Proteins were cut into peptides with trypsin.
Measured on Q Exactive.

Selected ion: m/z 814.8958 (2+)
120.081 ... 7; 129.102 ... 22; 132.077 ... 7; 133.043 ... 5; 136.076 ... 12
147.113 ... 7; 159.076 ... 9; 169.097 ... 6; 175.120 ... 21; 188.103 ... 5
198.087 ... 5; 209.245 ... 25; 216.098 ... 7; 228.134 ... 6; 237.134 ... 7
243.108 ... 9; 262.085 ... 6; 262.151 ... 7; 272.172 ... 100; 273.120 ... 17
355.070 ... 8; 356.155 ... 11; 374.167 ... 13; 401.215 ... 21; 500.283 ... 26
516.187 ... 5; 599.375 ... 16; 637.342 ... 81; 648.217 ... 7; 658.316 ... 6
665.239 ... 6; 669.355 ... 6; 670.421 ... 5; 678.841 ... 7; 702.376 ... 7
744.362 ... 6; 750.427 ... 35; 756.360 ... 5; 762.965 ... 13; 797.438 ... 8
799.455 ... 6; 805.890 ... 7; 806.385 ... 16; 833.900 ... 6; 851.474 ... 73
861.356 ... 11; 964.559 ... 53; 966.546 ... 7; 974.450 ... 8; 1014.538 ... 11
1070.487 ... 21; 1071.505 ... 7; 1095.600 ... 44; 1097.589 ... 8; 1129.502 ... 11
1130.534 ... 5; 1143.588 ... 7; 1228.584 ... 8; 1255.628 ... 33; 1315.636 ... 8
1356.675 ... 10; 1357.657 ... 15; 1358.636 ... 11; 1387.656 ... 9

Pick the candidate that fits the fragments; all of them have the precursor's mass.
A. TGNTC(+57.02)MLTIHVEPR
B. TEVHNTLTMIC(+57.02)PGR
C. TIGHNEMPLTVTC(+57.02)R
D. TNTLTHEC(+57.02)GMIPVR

Result: A, TGNTC(+57.02)MLTIHVEPR. b and y ion matches: 17 for A, 1 for B, 2 for C and 2 for D.

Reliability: firm
Fragment annotation: imm. C(cam) at 133.043; b2 at 159.076; y1 at 175.120; internal NT-CO at 188.103; internal NT-H2O at 198.087; internal NT at 216.098; internal HV at 237.134; internal TC(+57.02) at 262.085; y2 at 272.172; b3 at 273.120; b4-H2O at 356.155; b4 at 374.167; y3 at 401.215; y4 at 500.283; b5-H2O at 516.187; y5 at 637.342; b6-NH3 at 648.217; b6 at 665.239; y11(2+) at 678.841; y6 at 750.427; p-H2O(2+) at 805.890; p-NH3(2+) at 806.385; y7 at 851.474; b8-H2O at 861.356; y8 at 964.559; b9-H2O at 974.450; y9 at 1095.600; b11 at 1228.584; y10 at 1255.628; y11 at 1356.675